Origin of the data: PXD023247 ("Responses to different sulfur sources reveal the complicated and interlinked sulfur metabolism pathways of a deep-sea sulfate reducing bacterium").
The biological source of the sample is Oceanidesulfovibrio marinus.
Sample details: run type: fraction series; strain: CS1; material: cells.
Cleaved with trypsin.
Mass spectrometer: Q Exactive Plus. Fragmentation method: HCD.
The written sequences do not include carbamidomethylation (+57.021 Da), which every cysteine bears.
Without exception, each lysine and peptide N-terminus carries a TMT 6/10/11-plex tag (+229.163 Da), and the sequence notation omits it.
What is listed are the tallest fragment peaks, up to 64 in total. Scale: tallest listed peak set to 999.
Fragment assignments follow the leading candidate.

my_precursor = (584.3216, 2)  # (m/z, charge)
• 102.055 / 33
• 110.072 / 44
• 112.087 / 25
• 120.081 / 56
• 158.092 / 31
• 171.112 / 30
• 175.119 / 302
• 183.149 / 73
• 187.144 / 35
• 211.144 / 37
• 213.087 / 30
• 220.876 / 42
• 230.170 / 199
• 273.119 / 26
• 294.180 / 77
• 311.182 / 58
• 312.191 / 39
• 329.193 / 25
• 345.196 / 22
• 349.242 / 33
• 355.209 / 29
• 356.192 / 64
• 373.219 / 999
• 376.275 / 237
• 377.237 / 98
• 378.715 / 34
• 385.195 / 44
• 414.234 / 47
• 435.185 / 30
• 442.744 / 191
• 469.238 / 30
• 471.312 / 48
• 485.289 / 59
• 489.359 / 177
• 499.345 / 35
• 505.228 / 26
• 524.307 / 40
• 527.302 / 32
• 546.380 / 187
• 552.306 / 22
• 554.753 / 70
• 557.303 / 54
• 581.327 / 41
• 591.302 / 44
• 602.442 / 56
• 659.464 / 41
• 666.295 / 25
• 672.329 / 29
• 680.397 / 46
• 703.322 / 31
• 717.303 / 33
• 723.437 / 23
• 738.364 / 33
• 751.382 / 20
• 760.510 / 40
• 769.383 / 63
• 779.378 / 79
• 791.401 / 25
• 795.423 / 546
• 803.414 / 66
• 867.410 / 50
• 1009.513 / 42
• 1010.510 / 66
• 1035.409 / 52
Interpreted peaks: 112.087: Imm-R-17 | 120.081: Imm-F | 158.092: y_1-17 | 175.119: y_1 | 213.087: internal-DP | 230.170: tag ion | 349.242: a_1 | 355.209: y_3-18 | 356.192: y_3-17 | 373.219: y_3 | 377.237: b_1 | 524.307: b_2 | 581.327: b_3 | 680.397: b_4 | 791.401: y_7 | 795.423: b_5
Call: FFGVDPTR
Est. probability: 0.98
PTMs: only the fixed ones | Formula: C52[13C]4H83N12[15N]O14 | Bond coverage: 6 of 7 | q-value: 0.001